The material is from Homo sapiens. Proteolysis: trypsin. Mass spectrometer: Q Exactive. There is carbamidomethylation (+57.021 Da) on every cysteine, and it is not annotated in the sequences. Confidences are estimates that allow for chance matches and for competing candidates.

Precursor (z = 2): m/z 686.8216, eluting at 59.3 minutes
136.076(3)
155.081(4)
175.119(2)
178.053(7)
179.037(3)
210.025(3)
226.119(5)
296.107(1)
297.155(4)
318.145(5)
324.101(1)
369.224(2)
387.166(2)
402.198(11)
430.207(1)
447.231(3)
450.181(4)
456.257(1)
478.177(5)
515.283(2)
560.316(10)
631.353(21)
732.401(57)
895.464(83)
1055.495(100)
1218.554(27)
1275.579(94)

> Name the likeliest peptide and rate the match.
PGYCYTALTNGR - 99%

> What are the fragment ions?
ion	m/z
y1	175.119
y4	447.231
y5	560.316
y6	631.353
y7	732.401
y8	895.464
y9	1055.495
y10	1218.554
y11	1275.579
b2	155.081
b3	318.145
b4	478.177
y4-NH3	430.207
a4	450.181
int. YC-CO	296.107
int. YC	324.101
immonium Y	136.076

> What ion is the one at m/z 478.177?
The ion observed at m/z 478.177 is b4. It represents the first 4 residues (PGYC), charge 1+.

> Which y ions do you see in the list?
y1, y4, y5, y6, y7, y8, y9, y10 and y11.

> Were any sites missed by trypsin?
No site was missed.

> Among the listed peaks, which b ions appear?
b2, b3 and b4.